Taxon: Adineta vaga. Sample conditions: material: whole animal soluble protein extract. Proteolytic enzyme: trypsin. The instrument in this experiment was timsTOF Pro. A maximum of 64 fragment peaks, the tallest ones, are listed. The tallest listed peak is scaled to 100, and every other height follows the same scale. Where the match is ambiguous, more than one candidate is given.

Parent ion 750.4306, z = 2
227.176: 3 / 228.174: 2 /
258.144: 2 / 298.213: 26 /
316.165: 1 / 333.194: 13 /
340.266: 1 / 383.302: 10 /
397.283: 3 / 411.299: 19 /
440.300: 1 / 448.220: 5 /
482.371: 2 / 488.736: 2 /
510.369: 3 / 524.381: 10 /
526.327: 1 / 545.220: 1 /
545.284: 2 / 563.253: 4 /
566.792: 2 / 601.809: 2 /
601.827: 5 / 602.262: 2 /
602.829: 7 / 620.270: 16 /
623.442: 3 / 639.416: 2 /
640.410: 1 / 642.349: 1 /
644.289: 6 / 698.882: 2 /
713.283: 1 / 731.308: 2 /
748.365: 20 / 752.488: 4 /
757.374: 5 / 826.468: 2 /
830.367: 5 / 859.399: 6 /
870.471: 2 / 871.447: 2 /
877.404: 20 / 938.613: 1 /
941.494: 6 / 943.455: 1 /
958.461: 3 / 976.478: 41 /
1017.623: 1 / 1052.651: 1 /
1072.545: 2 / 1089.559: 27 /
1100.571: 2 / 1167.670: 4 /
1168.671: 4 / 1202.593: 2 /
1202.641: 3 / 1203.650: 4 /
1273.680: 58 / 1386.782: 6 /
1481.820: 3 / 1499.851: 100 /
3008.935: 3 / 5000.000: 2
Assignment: LIALIVEKGDDWK
ID confidence: low
Lower-ranked matches: LIALLVEKGDDWK [low]; LIAILVEKGDDWK [very low]
The sequence fits with Ile and with Leu.
Observed mass: 1498.847 Da
Annotation, taking the likeliest candidate: y2 (333.19), y3 (448.22), y4 (563.25), y5 (620.27), y6 (748.37), y7 (877.40), y8 (976.48), y8(2+) (488.74), y9 (1089.56), y9(2+) (545.28), y10 (1202.64), y10(2+) (601.83), y11 (1273.68), y12 (1386.78), b2 (227.18), b3 (298.21), b4 (411.30), b5 (524.38), b6 (623.44), b7 (752.49), b10 (1052.65), b11 (1167.67), y2-NH3 (316.17), y5-H2O (602.26), y7-H2O (859.40), y8-H2O (958.46), y9-NH3 (1072.55), a4 (383.30), p (1499.85), EK internal (258.14), ALIV internal (397.28), b11 iso1 (1168.67), y10 iso1 (1203.65)